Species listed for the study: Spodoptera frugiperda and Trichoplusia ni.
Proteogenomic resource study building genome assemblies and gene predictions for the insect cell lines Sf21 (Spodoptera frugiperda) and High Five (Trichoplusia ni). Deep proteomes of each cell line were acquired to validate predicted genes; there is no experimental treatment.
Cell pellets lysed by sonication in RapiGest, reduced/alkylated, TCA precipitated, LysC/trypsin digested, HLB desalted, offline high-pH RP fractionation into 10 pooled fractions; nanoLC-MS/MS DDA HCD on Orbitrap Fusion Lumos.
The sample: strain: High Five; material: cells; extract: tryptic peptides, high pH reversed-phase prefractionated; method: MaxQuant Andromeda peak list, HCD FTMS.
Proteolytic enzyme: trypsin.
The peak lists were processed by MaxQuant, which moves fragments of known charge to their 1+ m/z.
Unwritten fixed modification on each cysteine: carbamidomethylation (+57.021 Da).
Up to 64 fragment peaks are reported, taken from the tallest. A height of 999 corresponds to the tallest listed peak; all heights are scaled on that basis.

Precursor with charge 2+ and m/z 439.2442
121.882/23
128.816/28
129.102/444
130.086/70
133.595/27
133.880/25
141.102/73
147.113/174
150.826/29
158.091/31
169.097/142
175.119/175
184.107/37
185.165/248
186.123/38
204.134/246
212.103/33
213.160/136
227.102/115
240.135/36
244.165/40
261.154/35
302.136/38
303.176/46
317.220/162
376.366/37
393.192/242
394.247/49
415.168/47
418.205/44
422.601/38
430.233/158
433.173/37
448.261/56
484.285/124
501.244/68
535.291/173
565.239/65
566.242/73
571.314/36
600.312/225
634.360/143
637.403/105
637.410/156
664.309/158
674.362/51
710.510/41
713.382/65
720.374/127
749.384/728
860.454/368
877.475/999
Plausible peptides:
* KDVSMLGK	0.80
* KDVSMIGK	0.20
I/L variants: identical fragment masses.
Precursor neutral mass: 876.474 Da
Assigned peaks for the leading candidate: y7 = 749.384 | y1-H2O = 129.102 | y2 = 204.134 | y1 = 147.113 | y5 = 535.291 | y3 = 317.220 | b4 = 430.233 | y6 = 634.360 | b2-NH3 = 227.102 | y1-NH3 = 130.086 | y4 = 448.261 | b6 = 674.362 | y2-H2O = 186.123 | internal DVS = 302.136 | internal DVSM = 433.173